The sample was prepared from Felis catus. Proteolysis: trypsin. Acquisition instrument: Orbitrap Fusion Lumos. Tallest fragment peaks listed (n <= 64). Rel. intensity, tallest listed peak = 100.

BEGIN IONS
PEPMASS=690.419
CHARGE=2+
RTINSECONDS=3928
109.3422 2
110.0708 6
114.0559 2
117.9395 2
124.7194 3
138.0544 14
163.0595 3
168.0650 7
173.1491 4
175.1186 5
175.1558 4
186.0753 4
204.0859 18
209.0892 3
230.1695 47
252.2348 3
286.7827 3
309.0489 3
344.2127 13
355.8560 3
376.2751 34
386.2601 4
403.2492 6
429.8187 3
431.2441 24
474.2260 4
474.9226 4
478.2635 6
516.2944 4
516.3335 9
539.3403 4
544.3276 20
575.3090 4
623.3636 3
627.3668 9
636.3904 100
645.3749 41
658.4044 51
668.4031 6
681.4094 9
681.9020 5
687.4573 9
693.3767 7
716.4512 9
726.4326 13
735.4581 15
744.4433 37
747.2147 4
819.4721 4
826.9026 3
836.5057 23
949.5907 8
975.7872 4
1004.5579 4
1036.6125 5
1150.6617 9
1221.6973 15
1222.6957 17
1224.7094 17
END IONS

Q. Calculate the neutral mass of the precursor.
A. By the relation M = (m/z − 1.00728) × 2, M is 1378.823 Da.

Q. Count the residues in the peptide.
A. The peptide is 8 residues long.

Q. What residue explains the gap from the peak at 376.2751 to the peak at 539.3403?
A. The distance between the peaks is 163.0652, which fits the residue mass of tyrosine (Y), 163.0633.

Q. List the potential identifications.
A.
  [+229.1629]-NSITVPYK[+229.1629] (prob. 99%)

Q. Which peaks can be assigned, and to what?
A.
* 230.17 = intact tag
* 344.21 = b1
* 376.28 = y1
* 403.25 = a2
* 431.24 = b2
* 516.33 = a3
* 539.34 = y2
* 544.33 = b3
* 627.37 = b4-18
* 636.39 = y3
* 645.37 = b4
* 681.41 = prec-18(2+)
* 681.90 = prec-17(2+)
* 716.45 = a5
* 726.43 = b5-18
* 735.46 = y4
* 744.44 = b5
* 819.47 = y5-17
* 836.51 = y5
* 949.59 = y6
* 1004.56 = b7
* 1036.61 = y7

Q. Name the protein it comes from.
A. Purine rich element binding protein A (PURA, A0ABI7ZWW8), residues 255 to 262.

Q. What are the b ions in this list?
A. b1, b2, b3, b4, b5 and b7.

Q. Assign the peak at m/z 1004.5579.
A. The ion at m/z 1004.5579 is b7, corresponding to the first 7 residues (NSITVPY), charge 1+.